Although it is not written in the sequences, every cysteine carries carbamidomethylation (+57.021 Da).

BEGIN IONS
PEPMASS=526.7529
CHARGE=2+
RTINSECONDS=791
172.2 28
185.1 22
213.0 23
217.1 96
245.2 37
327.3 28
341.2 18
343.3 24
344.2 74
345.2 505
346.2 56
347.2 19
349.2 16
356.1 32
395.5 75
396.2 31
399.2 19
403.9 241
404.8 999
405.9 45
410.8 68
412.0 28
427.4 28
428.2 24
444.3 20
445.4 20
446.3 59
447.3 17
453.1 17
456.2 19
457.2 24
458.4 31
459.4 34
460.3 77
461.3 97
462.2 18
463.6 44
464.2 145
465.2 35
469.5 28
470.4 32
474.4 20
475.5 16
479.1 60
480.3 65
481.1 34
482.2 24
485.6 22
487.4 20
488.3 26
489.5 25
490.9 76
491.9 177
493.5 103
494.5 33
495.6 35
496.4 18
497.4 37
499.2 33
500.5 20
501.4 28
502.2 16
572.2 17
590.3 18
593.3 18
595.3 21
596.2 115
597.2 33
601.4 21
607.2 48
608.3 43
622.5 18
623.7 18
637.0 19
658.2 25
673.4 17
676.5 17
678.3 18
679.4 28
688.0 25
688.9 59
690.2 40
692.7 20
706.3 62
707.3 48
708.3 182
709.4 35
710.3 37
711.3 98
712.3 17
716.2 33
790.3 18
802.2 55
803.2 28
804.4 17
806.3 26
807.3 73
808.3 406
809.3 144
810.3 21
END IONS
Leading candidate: MLPDK(+8)DCR(+10)
Estimated probability: 0.99
Formula: C29[13C]12H71N7[15N]6O14S2 | Theoretical neutral mass: 1051.4910 Da | Precursor error: +0.3 ppm | Bonds covered: 7 of 7 | Taxon: Homo sapiens | Precursor neutral mass: 1051.491 Da
Labelled peaks:
404.8  y6 2+
345.2  y2
808.3  y6
708.3  b6
809.3  y6 isotope
596.2  y4
711.3  y5
461.3  y7 2+
217.1  a2
460.3  y3
245.2  b2
709.4  b6 isotope
597.2  y4 isotope
457.2  b4
185.1  y1
712.3  y5 isotope

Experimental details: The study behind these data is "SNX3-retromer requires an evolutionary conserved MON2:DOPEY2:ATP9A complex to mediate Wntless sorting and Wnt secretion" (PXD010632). The sample was prepared from Homo sapiens. Sample conditions: strain: RPE-1; material: cell lysate; extract: GFP nanotrap immunoprecipitation; silac channels: GFP (light), GFP-SNX3 (medium), GFP-SNX12 (heavy). Digestion was done with trypsin. The instrument in this experiment was LTQ Orbitrap Velos; ions were fragmented by CID. The fragment scans are low resolution (about ±0.5 m/z).